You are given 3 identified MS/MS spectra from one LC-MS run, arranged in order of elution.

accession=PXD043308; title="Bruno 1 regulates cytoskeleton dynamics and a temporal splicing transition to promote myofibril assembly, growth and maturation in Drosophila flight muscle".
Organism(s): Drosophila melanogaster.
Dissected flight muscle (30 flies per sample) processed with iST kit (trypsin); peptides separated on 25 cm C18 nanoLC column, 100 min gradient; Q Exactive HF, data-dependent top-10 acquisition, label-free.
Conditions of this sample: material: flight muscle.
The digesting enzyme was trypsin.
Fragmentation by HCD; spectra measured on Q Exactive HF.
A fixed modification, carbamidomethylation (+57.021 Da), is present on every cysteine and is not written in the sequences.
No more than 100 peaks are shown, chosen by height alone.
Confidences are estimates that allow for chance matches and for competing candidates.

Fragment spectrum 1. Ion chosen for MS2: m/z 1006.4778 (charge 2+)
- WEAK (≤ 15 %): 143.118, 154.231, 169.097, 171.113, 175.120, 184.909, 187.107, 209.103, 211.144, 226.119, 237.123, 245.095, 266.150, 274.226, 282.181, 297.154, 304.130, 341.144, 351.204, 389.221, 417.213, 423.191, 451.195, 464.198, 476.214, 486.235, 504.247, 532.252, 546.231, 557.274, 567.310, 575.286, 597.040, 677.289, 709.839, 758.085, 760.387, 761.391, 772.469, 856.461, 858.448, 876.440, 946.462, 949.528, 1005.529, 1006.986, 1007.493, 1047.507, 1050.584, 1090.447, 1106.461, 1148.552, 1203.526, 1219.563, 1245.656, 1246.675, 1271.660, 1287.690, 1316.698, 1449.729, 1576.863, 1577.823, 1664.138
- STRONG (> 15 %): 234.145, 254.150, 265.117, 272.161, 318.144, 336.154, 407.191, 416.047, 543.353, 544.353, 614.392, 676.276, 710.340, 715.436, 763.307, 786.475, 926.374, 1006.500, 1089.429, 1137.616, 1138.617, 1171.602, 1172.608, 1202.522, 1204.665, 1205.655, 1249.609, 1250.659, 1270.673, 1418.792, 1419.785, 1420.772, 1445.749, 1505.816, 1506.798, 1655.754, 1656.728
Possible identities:
- DLKPENLLYYSPDDDSK, probability 99%
Annotation: 234.145 [y2], 464.198 [y4], 676.276 [y6], 763.307 [y7], 926.374 [y8], 1089.429 [y9], 1202.522 [y10], 1203.526 [y10 iso1], 1655.754 [y14]

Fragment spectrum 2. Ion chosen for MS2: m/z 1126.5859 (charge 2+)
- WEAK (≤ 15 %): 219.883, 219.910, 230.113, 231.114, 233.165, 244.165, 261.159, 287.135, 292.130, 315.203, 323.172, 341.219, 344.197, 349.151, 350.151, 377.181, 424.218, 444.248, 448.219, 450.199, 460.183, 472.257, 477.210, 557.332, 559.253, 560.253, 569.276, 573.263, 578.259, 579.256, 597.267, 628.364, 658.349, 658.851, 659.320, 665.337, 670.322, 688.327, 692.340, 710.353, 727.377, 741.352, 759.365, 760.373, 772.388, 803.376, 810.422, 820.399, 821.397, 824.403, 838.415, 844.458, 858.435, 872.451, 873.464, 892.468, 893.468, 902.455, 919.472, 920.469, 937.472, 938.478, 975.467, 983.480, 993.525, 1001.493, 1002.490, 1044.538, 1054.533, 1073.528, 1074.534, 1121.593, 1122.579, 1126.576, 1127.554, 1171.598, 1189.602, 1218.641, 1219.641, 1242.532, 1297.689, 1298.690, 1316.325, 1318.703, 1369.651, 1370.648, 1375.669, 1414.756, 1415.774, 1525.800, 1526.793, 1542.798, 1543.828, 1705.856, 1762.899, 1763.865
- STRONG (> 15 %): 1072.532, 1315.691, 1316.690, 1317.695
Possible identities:
- LFTQGYQVPPGATYTAIEAPK, probability 99%
Annotation: 230.113 [internal TQ], 233.165 [a2], 244.165 [y2], 261.159 [b2], 287.135 [internal TQG], 292.130 [internal YQ], 315.203 [y3], 323.172 [internal PPGA], 344.197 [b3-H2O], 349.151 [internal QGY], 350.151 [internal QGY iso1], 377.181 [internal FTQ], 424.218 [internal PPGAT], 444.248 [y4], 448.219 [internal GYQV], 450.199 [internal TQGY], 472.257 [b4-H2O], 477.210 [internal QGYQ], 557.332 [y5], 628.364 [y6], 658.349 [y13++], 658.851 [y13++ iso1], 692.340 [b6-H2O], 710.353 [b6], 820.399 [b7-H2O], 821.397 [b7-H2O iso1], 838.415 [b7], 892.468 [y8], 893.468 [y8 iso1], 919.472 [b8-H2O], 920.469 [b8-H2O iso1], 937.472 [b8], 938.478 [b8 iso1], 993.525 [y9], 1121.593 [y11], 1126.576 [prec++], 1171.598 [b11-NH3], 1218.641 [y12], 1219.641 [y12 iso1], 1297.689 [y13-H2O], 1298.690 [y13-H2O iso1], 1315.691 [y13], 1316.690 [y13 iso1], 1317.695 [y13 iso2], 1318.703 [y13 iso3], 1414.756 [y14], 1525.800 [y15-NH3], 1526.793 [y15-NH3 iso1], 1542.798 [y15], 1705.856 [y16], 1762.899 [y17]

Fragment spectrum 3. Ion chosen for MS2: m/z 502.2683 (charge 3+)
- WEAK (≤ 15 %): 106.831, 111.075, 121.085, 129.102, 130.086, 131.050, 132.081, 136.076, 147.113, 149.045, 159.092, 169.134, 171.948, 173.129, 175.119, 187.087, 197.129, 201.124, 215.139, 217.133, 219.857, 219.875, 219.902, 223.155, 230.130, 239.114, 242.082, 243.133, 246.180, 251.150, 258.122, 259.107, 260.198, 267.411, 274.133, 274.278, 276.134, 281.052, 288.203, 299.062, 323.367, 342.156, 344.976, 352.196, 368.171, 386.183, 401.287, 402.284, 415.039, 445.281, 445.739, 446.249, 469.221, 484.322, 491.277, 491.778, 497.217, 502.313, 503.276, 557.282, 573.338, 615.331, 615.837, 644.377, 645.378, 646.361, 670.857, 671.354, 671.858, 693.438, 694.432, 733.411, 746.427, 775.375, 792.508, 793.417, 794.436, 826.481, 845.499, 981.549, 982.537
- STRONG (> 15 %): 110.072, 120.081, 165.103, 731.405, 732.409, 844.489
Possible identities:
- FQFTHLSAGDLLR, probability 99%
Annotation: 110.072 [imm H], 111.075 [imm H iso1], 120.081 [imm F], 121.085 [imm F iso1], 173.129 [internal LS-CO], 175.119 [y1], 201.124 [internal LS], 223.155 [internal HL-CO], 239.114 [internal TH], 251.150 [internal HL], 258.122 [b2-H2O], 259.107 [b2-NH3], 276.134 [b2], 288.203 [y2], 352.196 [internal THL], 368.171 [internal FTH-H2O], 386.183 [internal FTH], 401.287 [y3], 491.277 [y9++], 491.778 [y9++ iso1], 573.338 [y5], 615.331 [y11++], 615.837 [y11++ iso1], 644.377 [y6], 645.378 [y6 iso1], 670.857 [y12-NH3++], 671.354 [y12-NH3++ iso1], 671.858 [y12-NH3++ iso2], 731.405 [y7], 732.409 [y7 iso1], 733.411 [y7 iso2], 826.481 [y8-H2O], 844.489 [y8], 845.499 [y8 iso1], 981.549 [y9]